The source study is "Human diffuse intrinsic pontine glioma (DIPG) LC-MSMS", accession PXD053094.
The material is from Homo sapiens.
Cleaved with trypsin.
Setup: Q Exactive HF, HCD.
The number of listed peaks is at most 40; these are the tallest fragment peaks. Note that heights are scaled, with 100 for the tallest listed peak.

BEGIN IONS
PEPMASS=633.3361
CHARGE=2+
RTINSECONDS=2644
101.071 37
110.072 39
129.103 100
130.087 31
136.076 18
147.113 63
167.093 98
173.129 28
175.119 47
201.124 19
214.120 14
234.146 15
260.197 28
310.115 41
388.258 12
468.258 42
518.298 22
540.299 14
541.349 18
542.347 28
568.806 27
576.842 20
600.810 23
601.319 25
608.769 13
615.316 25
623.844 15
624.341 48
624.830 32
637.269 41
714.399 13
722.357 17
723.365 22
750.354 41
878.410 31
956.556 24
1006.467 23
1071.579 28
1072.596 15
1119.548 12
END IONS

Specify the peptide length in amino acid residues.
Residues: 10.

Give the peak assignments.
147.113: y1, 260.197: y2, 388.258: y3, 956.556: y8, 1071.579: y9, 310.115: b2, 637.269: b5, 750.354: b6, 878.410: b7, 1006.467: b8, 1119.548: b9, 129.103: y1-H2O, 130.087: y1-NH3, 167.093: a1, 722.357: a6, 101.071: imm. Q, 110.072: imm. H

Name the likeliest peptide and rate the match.
1) [+57.0215]-HDAQQLQQLK: 0.90

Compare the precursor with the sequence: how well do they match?
The computed m/z is 633.3335; the error is therefore +4.1 ppm.

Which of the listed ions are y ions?
y1, y2, y3, y8 and y9.